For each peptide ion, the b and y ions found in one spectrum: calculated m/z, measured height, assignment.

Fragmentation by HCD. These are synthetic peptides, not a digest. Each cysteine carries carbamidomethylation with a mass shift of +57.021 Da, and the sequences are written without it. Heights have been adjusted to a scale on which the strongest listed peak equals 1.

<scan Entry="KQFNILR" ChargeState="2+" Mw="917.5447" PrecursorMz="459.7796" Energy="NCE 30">
<mass>175.119 257.161 288.203 395.732 401.287 404.229 515.330 631.356 662.398 744.440 790.457</mass>
<rel>0.21 0.07 0.07 0.07 0.05 0.02 0.16 0.03 1.00 0.02 0.92</rel>
<ion>"y1" "b2" "y2" "y6(2+)" "y3" "b3" "y4" "b5" "y5" "b6" "y6"</ion>
</scan>

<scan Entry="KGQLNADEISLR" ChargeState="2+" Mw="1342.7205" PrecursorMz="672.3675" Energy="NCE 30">
<mass>175.119 186.124 314.182 375.235 427.266 488.319 541.309 608.320 617.362 727.373 732.389 803.426 856.416 917.469 969.500 1030.553 1158.611 1169.616 1215.633</mass>
<rel>0.50 0.19 0.24 0.18 0.17 0.42 0.05 0.09 1.00 0.46 0.67 0.63 0.25 0.92 0.06 0.61 0.17 0.08 0.77</rel>
<ion>"y1" "b2" "b3" "y3" "b4" "y4" "b5" "y11(2+)" "y5" "b7" "y6" "y7" "b8" "y8" "b9" "y9" "y10" "b11" "y11"</ion>
</scan>

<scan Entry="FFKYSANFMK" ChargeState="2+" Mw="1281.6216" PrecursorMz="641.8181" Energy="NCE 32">
<mass>147.113 278.153 295.144 349.171 423.239 425.222 494.750 539.265 568.284 586.302 610.302 697.334 858.414 860.397 988.492 1005.483 1135.560 1136.523</mass>
<rel>0.39 0.16 0.12 0.03 0.04 0.10 0.46 0.08 0.20 0.12 0.20 0.47 0.09 1.00 0.55 0.07 0.06 0.06</rel>
<ion>"y1" "y2" "b2" "y6(2+)" "b3" "y3" "y8(2+)" "y4" "y9(2+)" "b4" "y5" "y6" "b7" "y7" "y8" "b8" "y9" "b9"</ion>
</scan>

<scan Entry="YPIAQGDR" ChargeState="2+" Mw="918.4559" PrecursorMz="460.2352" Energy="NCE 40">
<mass>175.119 238.117 261.123 290.146 330.177 347.167 374.207 378.704 445.245 475.226 546.263 659.347 756.400</mass>
<rel>0.40 0.01 0.12 0.01 0.01 0.10 0.01 0.10 0.01 0.17 1.00 0.56 0.19</rel>
<ion>"y1" "y4(2+)" "b2" "y2" "y6(2+)" "y3" "b3" "y7(2+)" "b4" "y4" "y5" "y6" "y7"</ion>
</scan>

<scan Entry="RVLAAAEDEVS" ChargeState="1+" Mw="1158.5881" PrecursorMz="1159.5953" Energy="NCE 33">
<mass>256.177 369.261 440.298 511.335 582.372 711.415 826.442 955.484 1054.553</mass>
<rel>0.04 0.04 0.07 0.04 0.05 0.20 1.00 0.35 0.13</rel>
<ion>"b2" "b3" "b4" "b5" "b6" "b7" "b8" "b9" "b10"</ion>
</scan>

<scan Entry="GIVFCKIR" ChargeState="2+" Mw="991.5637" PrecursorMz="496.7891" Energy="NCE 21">
<mass>171.113 175.119 270.181 288.203 288.668 362.202 411.736 416.298 417.250 468.278 576.329 705.375 723.397 818.459 822.465</mass>
<rel>0.27 0.17 0.26 0.06 0.01 0.34 1.00 0.07 0.03 0.03 0.27 0.01 0.60 0.07 0.30</rel>
<ion>"b2" "y1" "b3" "y2" "y4(2+)" "y5(2+)" "y6(2+)" "y3" "b4" "y7(2+)" "y4" "b6" "y5" "b7" "y6"</ion>
</scan>